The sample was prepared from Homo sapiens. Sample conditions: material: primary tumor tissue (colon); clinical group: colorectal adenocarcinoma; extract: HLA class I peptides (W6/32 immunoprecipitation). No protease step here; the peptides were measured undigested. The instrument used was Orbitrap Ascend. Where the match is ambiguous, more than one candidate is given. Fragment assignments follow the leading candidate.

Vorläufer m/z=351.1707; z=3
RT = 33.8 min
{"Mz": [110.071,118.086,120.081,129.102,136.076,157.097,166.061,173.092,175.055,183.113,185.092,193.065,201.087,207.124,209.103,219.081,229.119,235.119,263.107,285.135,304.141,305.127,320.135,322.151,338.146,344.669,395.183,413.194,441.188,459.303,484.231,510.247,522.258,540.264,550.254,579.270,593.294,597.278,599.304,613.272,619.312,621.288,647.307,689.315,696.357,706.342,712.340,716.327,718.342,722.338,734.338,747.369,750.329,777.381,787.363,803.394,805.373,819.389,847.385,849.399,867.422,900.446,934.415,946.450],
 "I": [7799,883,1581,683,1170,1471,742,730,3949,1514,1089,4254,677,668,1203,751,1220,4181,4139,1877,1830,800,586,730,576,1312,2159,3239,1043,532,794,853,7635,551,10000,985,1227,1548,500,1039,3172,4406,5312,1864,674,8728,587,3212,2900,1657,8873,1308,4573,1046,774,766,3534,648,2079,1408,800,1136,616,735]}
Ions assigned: 118.086 y1 +V; 185.092 b2 +SP; 322.151 b3 +H; 597.278 b5 +FQ; 734.338 b6 +H; 805.373 b7 +A; 934.415 b8 +E; 229.119 y2-H2O; 712.340 y6-H2O; 849.399 y7-H2O; 946.450 y8-H2O; 304.141 b3-H2O; 579.270 b5-H2O; 716.327 b6-H2O; 787.363 b7-H2O; 157.097 a2; 706.342 a6; 777.381 a7; 320.135 int. HAE-H2O; 338.146 int. HAE; 413.194 int. HFQ; 484.231 int. FQHA; 510.247 int. PHFQ; 550.254 int. HFQH; 647.307 int. PHFQH; 718.342 int. PHFQHA; 110.071 imm H; 120.081 imm F
Likeliest peptide: SPHFQHAEV (confidence 99%)
Calculated mass: 1050.4883 Da; Error: +1.9 ppm; Matched intensity: 52%; Bond coverage: 6 of 8; From protein: Angiomotin-like protein 2 (AMOTL2, Q9Y2J4); Residues: 236-244; Order taken from the database: S1-P2, F4-Q5